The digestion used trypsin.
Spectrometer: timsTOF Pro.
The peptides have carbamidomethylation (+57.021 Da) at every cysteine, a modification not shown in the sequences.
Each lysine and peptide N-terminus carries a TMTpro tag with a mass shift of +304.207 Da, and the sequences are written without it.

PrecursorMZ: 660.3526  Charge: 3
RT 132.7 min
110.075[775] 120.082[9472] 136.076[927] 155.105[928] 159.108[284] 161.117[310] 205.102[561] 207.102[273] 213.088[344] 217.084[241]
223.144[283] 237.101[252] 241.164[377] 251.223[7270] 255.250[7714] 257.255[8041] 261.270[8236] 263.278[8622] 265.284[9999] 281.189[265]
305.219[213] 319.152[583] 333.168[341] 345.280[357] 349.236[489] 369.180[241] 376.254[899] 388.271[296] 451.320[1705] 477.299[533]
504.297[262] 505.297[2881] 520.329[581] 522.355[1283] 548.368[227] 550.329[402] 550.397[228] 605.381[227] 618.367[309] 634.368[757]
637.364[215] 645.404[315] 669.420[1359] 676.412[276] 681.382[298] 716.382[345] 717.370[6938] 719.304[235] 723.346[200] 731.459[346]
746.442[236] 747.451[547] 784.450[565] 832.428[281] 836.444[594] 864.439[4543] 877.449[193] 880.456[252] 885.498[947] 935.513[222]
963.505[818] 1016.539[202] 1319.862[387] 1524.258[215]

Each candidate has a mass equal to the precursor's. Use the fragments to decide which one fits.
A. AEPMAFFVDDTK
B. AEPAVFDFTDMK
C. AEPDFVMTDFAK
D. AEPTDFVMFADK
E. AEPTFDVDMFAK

Which one? C, AEPDFVMTDFAK.

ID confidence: confident, 99%
What each peak is: 451.320 = y1 | 522.355 = y2 | 669.420 = y3 | 784.450 = y4 | 885.498 = y5 | 1016.539 = y6 | 376.254 = b1 | 505.297 = b2 | 717.370 = b4 | 864.439 = b5 | 963.505 = b6 | 477.299 = a2 | 836.444 = a5 | 935.513 = a6 | 120.082 = Imm-F